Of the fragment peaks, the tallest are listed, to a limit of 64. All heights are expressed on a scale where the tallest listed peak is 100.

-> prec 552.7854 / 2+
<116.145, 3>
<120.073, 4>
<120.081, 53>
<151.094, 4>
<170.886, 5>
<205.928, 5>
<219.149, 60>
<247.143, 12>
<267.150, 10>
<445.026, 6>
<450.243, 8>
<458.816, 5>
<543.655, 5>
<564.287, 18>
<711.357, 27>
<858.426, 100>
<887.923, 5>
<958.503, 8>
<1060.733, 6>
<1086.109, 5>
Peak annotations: y6 858.426, a2 219.149, imm F 120.081, y5 711.357, y4 564.287, b2 247.143, y3 450.243
Proposed peptides:
- FVFFNFQR 0.99
Molecular formula: C56H73N13O11 | Bond coverage: 4 of 7 | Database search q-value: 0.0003 | Neutral mass: 1103.556 Da | Residues the ladder does not order: F1-V2, F6-R8

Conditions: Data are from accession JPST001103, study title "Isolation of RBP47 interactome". The sample derives from Arabidopsis thaliana. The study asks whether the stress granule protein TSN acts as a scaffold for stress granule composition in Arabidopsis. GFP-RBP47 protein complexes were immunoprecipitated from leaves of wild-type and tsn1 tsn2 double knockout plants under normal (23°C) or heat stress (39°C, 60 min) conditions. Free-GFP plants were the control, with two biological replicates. Recorded for this sample: material: leaf; extract: anti-GFP immunoprecipitate, on-bead tryptic digest. Proteolysis was carried out with trypsin. The instrument was LTQ Orbitrap.